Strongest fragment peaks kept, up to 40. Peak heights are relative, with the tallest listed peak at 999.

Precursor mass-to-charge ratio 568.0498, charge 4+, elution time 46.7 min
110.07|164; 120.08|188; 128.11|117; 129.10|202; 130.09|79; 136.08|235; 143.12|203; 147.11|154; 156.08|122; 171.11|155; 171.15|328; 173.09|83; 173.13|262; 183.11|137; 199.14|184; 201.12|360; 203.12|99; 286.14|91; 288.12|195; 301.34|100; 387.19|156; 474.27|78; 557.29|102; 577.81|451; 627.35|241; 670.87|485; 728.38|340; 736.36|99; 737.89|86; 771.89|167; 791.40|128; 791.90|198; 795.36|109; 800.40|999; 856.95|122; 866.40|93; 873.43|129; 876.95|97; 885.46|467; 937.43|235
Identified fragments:
y1 147.11
y10++ 577.81
y11++ 627.35
y12++ 670.87
y13++ 728.38
y15++ 800.40
y16++ 856.95
y17++ 885.46
b2 201.12
b4 387.19
b6 557.29
y1-H2O 129.10
y1-NH3 130.09
y15-H2O++ 791.40
y17-NH3++ 876.95
b2-H2O 183.11
a2 173.13
int IG-CO 143.12
int IG 171.11
int TA 173.09
int DIG 286.14
int TAD 288.12
immonium H 110.07
y15-H2O++ 13C 791.90
Possible peptides:
- VTADIGLGSDSVCARPSSHRIK, 99%
Modifications: none | Formula: C94H161N31O32S | Precursor mass error: +2.5 ppm | Intensity explained: 71% | Cleavages seen: 10 of 21 | Source protein: Rho guanine nucleotide exchange factor 7 (Arhgef7, Q9ES28) | Residues: 110-131 | Organism: Mus musculus | Neutral mass: 2268.170 Da

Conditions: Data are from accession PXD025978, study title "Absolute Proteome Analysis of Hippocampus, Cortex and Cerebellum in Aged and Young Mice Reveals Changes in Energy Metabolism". Species sampled: Mus musculus. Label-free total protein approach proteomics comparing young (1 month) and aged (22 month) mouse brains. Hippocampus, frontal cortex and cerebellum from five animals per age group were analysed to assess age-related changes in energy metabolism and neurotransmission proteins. Experimental condition: strain: C57BL/10J; extract: SDS lysate, MED FASP LysC and trypsin digest. Protease for the digest: trypsin. MS2 spectra: HCD, acquired on Q Exactive HF.